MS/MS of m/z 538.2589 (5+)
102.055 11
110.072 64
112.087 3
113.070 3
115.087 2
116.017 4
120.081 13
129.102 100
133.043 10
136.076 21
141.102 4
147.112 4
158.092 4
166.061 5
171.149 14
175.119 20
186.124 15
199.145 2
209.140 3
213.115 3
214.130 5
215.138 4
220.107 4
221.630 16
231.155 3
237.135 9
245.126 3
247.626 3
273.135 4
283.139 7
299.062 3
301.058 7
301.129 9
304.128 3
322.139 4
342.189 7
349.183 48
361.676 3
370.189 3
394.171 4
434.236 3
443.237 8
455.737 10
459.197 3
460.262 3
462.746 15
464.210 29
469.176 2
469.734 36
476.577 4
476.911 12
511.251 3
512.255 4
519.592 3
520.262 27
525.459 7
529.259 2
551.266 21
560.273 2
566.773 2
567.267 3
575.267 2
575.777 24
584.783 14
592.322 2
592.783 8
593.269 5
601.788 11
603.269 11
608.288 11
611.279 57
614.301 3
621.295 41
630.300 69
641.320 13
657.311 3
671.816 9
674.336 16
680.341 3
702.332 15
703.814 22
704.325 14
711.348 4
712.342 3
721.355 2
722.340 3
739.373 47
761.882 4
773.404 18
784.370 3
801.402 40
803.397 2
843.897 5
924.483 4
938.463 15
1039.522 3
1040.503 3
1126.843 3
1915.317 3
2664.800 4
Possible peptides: {"RGQTC(cam)VVHYTGM(ox)LEDGKKFDSSR": "99%"}
Modifications: carbamidomethylation on C5 and oxidation on M12; Calculated mass: 2686.2592 Da; Matched intensity: 75%; Backbone bonds with an ion: 20 of 22; Protein's organism: Homo sapiens; Neutral mass: 2686.258 Da
Peak labels:
- 630.300: b11^2
- 110.072: immonium H
- 611.279: y5
- 349.183: y3
- 739.373: y6
- 621.295: b11-H2O^2
- 801.402: b7
- 469.734: b8^2
- 464.210: y4
- 520.262: y9^2
- 575.777: y10-H2O^2
- 703.814: b12^2
- 551.266: b9^2
- 136.076: immonium Y
- 175.119: y1
- 773.404: a7
- 674.336: a6
- 702.332: b6
- 186.124: GK internal
- 938.463: b8
- 462.746: y8^2
- 584.783: y10^2
- 171.149: VV-CO internal
- 120.081: immonium F
- 641.320: y11^2
- 603.269: b5
- 102.055: immonium E
- 601.788: b10^2
- 133.043: immonium C(cam)
- 237.135: VH internal
- 301.129: HY internal
- 443.237: b4
- 592.783: b10-H2O^2
- 342.189: b3
- 525.459: precursor-CH4SO^5
- 593.269: y5-H2O
- 214.130: b2
- 924.483: y8
- 158.092: y1-NH3
- 273.135: HY-CO internal
- 322.139: YTG internal
- 112.087: immonium R-NH3
- 370.189: y6^2
- 361.676: y6-NH3^2
- 213.115: b4-H2O^2
- 784.370: b7-NH3
- 304.128: YTG-H2O internal
- 459.197: HYTG internal
- 1039.522: y9
- 245.126: y2-NH3
- 722.340: y6-NH3
- 434.236: y7^2
- 209.140: VH-CO internal
- 511.251: y9-H2O^2
- 199.145: VV internal
- 721.355: y6-H2O
- 575.267: a5
- 469.176: YTGM(ox) internal

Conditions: In terms of species, the sample is from Homo sapiens. Sample details: material: peripheral blood mononuclear cells; treatment: untreated control; extract: cytoplasmic proteins; method: LC-MS/MS, Q Exactive. Digestion enzyme: trypsin. Fragment ions were generated by HCD.